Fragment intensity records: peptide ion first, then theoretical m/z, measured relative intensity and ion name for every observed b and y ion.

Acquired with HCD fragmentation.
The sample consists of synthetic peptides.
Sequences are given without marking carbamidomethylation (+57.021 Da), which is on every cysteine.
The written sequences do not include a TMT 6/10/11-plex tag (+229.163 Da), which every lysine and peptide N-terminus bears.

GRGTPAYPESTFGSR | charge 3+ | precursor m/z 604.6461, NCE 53
175.119	100 <y1>
222.150	45 <b2²⁺>
250.661	14 <b3²⁺>
262.151	14 <y2>
287.192	90 <b1>
301.185	14 <b4²⁺>
319.172	24 <y3>
349.711	21 <b5²⁺>
385.230	38 <b6²⁺>
443.293	14 <b2>
466.241	21 <y4>
466.761	17 <b7²⁺>
500.314	3 <b3>
515.288	7 <b8²⁺>
567.289	10 <y5>
579.809	7 <b9²⁺>
601.362	3 <b4>
654.321	24 <y6>
698.415	10 <b5>
769.452	14 <b6>
783.363	14 <y7>
880.416	10 <y8>
932.515	7 <b7>

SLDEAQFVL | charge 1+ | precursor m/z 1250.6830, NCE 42
317.202	42 <b1>
430.286	16 <b2>
545.313	100 <b3>
674.356	51 <b4>
745.393	21 <b5>
873.452	11 <b6>

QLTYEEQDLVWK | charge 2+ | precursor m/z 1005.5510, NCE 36
358.229	83 <b1>
376.276	73 <y1>
471.313	42 <b2>
562.355	100 <y2>
572.361	41 <b3>
661.423	29 <y3>
735.424	14 <b4>
774.508	40 <y4>
864.466	29 <b5>
889.534	14 <y5>
993.509	22 <b6>
1017.593	7 <y6>
1121.568	14 <b7>
1146.636	18 <y7>
1236.595	68 <b8>
1275.678	13 <y8>
1349.679	32 <b9>
1438.742	16 <y9>
1448.747	33 <b10>
1539.789	13 <y10>
1634.826	5 <b11>
1652.873	14 <y11>

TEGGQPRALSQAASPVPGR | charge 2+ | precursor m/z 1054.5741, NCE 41
175.119	69 <y1>
232.140	5 <y2>
329.193	77 <y3>
331.218	29 <b1>
428.262	4 <y4>
460.260	31 <b2>
517.282	17 <b3>
525.314	27 <y5>
570.322	2 <b9²⁺>
574.303	39 <b4>
612.346	11 <y6>
613.838	2 <b10²⁺>
677.867	19 <b11²⁺>
683.383	11 <y7>
702.362	100 <b5>
703.897	4 <y14²⁺>
713.386	24 <b12²⁺>
748.905	18 <b13²⁺>
754.421	12 <y8>
792.421	14 <b14²⁺>
796.437	2 <y16²⁺>
799.415	6 <b6>
824.948	5 <y17²⁺>
840.947	2 <b15²⁺>
882.479	5 <y9>
955.516	6 <b7>
967.518	2 <b18²⁺>
969.511	11 <y10>
1082.595	6 <y11>
1153.632	11 <y12>
1226.669	4 <b10>
1354.728	3 <b11>
1425.765	2 <b12>

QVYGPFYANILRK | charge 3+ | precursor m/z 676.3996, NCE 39
120.081	4 <imm(F)>
323.234	4 <y3²⁺>
358.229	100 <b1>
376.276	69 <y1>
379.776	4 <y4²⁺>
436.798	4 <y5²⁺>
457.297	58 <b2>
472.316	7 <y6²⁺>
532.377	4 <y2>
553.848	7 <y7²⁺>
620.361	31 <b3>
627.382	2 <y8²⁺>
645.461	4 <y3>
675.908	33 <y9²⁺>
677.382	71 <b4>
704.419	56 <y10²⁺>
758.545	2 <y4>
774.435	2 <b5>
785.951	44 <y11²⁺>
826.462	7 <b12²⁺>
835.485	62 <y12²⁺>
872.588	4 <y5>
921.503	31 <b6>
943.625	9 <y6>
1084.567	7 <b7>
1106.688	7 <y7>
1155.604	7 <b8>
1269.646	4 <b9>
1350.810	9 <y9>
1407.831	11 <y10>
1570.894	4 <y11>

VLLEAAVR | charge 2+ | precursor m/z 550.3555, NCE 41
175.119	100 <y1>
274.187	7 <y2>
329.239	51 <b1>
345.224	6 <y3>
416.262	53 <y4>
442.323	47 <b2>
545.304	11 <y5>
555.407	41 <b3>
658.388	18 <y6>
684.449	80 <b4>
755.486	71 <b5>
771.472	42 <y7>
826.524	39 <b6>

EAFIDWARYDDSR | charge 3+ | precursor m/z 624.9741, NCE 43
175.119	17 <y1>
262.151	100 <y2>
359.213	15 <b1>
377.178	9 <y3>
430.250	21 <b2>
492.205	2 <y4>
534.747	7 <y8²⁺>
577.318	20 <b3>
655.268	4 <y5>
690.402	3 <b4>
748.872	2 <b10²⁺>
805.429	16 <b5>

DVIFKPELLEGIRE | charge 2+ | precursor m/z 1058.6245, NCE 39
345.197	100 <b1>
444.266	59 <b2>
474.267	48 <y4>
557.350	46 <b3>
644.389	17 <b7²⁺>
700.931	9 <b8²⁺>
704.418	14 <b4>
706.919	10 <y10²⁺>
780.453	12 <y11²⁺>
821.995	16 <b10²⁺>
829.478	24 <y7>
850.505	14 <b11²⁺>
886.530	17 <y13²⁺>
1055.573	51 <y9>
1061.676	17 <b5>
1559.899	12 <y11>

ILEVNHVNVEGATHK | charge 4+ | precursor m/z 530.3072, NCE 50
257.171	34 <y2²⁺>
307.695	5 <y3²⁺>
343.254	58 <b1>
371.724	1 <y5²⁺>
376.276	100 <y1>
456.338	43 <b2>
468.279	19 <b6²⁺>
513.335	30 <y2>
517.813	3 <b7²⁺>
574.835	6 <b8²⁺>
585.381	94 <b3>
614.382	10 <y3>
684.449	35 <b4>
742.441	6 <y5>
798.492	61 <b5>
871.484	3 <y6>
935.551	2 <b6>

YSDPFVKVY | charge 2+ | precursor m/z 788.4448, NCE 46
393.234	29 <b1>
480.266	20 <b2>
595.292	100 <b3>
638.407	14 <y3>
648.374	3 <b7²⁺>
692.345	7 <b4>
737.476	5 <y4>
839.414	15 <b5>
884.544	2 <y5>
938.482	5 <b6>
981.597	7 <y6>

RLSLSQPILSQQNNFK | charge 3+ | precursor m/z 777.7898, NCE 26
350.239	2 <b4²⁺>
376.276	44 <y1>
386.271	4 <b1>
393.755	3 <b5²⁺>
440.248	12 <y5²⁺>
457.785	38 <b6²⁺>
499.355	2 <b2>
504.277	6 <y6²⁺>
506.311	39 <b7²⁺>
523.344	33 <y2>
547.793	7 <y7²⁺>
562.853	100 <b8²⁺>
586.387	2 <b3>
604.335	8 <y8²⁺>
619.395	97 <b9²⁺>
637.387	37 <y3>
662.911	43 <b10²⁺>
699.471	3 <b4>
709.404	33 <y10²⁺>
726.940	45 <b11²⁺>
751.430	65 <y4>
773.433	2 <y11²⁺>
786.503	4 <b5>
790.970	55 <b12²⁺>
847.991	28 <b13²⁺>
879.489	39 <y5>
905.013	21 <b14²⁺>
914.562	35 <b6>
978.547	10 <b15²⁺>
1007.547	18 <y6>
1094.579	43 <y7>
1124.699	14 <b8>
1207.663	22 <y8>
1237.783	15 <b9>
1320.747	2 <y9>
1324.815	7 <b10>
1417.800	5 <y10>
1452.874	6 <b11>
1580.932	1 <b12>

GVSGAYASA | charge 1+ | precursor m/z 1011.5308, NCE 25
287.192	7 <b1>
386.260	35 <b2>
473.292	26 <b3>
530.314	15 <b4>
601.351	69 <b5>
626.278	2 <y7>
725.346	2 <y8>
764.414	85 <b6>
835.451	100 <b7>
922.483	54 <b8>

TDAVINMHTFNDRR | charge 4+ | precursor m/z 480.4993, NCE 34
175.119	21 <y1>
315.827	6 <y7³⁺>
331.220	21 <y2>
354.183	2 <y5²⁺>
359.507	4 <y8³⁺>
397.521	3 <y9³⁺>
404.707	15 <y6²⁺>
435.216	5 <y10³⁺>
446.247	45 <y3>
473.236	35 <y7²⁺>
517.282	100 <b3>
538.756	24 <y8²⁺>
595.778	77 <y9²⁺>
616.350	84 <b4>
652.320	39 <y10²⁺>
701.854	2 <y11²⁺>
707.358	2 <y5>
729.434	11 <b5>
794.885	2 <y13²⁺>
808.406	2 <y6>
843.477	7 <b6>

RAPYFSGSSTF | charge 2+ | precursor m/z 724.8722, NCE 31
166.086	46 <y1>
267.134	58 <y2>
386.271	30 <b1>
432.750	16 <b5²⁺>
457.308	19 <b2>
476.266	18 <b6²⁺>
504.777	26 <b7²⁺>
548.293	60 <b8²⁺>
585.251	6 <y6>
591.809	97 <b9²⁺>
642.333	100 <b10²⁺>
717.424	24 <b4>
864.493	26 <b5>
951.525	14 <b6>
992.436	9 <y9>
1008.546	20 <b7>
1063.473	7 <y10>
1095.578	26 <b8>
1182.610	27 <b9>
1283.658	5 <b10>